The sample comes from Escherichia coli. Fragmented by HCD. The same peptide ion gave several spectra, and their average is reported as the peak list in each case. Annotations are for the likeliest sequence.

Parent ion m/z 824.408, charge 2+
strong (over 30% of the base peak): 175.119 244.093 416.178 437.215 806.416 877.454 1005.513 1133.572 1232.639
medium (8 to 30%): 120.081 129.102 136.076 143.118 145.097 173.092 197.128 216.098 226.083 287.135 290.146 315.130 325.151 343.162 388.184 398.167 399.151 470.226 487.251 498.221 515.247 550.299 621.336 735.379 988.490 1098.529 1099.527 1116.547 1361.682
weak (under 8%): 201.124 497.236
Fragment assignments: 175.12 y1, 290.15 y2, 437.22 y3, 550.30 y4, 621.34 y5, 735.38 y6, 806.42 y7, 877.45 y8, 1005.51 y9, 1133.57 y10, 1232.64 y11, 1361.68 y12, 173.09 b2, 287.14 b3, 416.18 b4, 515.25 b5, 988.49 y9-NH3, 1116.55 y10-NH3, 398.17 b4-H2O, 399.15 b4-NH3, 497.24 b5-H2O, 498.22 b5-NH3, 145.10 a2, 388.18 a4, 487.25 a5, 216.10 int NE-CO, 226.08 int NE-H2O, 244.09 int NE, 315.13 int ANE, 325.15 int NEV-H2O, 343.16 int NEV, 120.08 imm. F
Candidate sequences:
1) TANEVQQAANAIFDR (0.99)
Backbone bonds with an ion: 13 of 14
Source protein: Peptidyl-lysine N-acetyltransferase PatZ (patZ, P76594)
Residues: 544-558